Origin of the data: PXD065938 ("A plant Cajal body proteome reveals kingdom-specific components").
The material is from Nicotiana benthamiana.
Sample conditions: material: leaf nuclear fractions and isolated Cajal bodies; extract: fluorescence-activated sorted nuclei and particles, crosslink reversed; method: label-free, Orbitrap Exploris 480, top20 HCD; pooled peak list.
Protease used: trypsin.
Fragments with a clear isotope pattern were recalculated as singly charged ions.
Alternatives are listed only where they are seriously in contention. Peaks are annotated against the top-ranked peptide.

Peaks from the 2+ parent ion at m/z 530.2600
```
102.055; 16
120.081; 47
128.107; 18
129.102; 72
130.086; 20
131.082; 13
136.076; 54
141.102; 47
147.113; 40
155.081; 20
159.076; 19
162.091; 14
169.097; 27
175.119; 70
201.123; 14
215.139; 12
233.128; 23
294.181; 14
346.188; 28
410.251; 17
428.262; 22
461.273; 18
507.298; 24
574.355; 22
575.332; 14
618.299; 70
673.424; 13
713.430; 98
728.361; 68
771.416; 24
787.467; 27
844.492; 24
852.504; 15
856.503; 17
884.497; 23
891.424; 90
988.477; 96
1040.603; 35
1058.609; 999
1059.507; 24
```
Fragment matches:
- 988.477: y8
- 891.424: y7
- 129.102: y1-H2O
- 728.361: y6
- 136.076: Y immonium
- 120.081: F immonium
- 141.102: a2
- 147.113: y1
- 169.097: b2
- 1059.507: p
- 130.086: y1-NH3
- 102.055: E immonium
- 294.181: y2
Best candidate: APYGETFFK (prob. 0.99)
Modified residues: none; Chemical formula: C52H70N10O14; Precursor error: -1.7 ppm; Cleavages seen: 5 of 8; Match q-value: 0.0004; Measured neutral mass: 1058.505 Da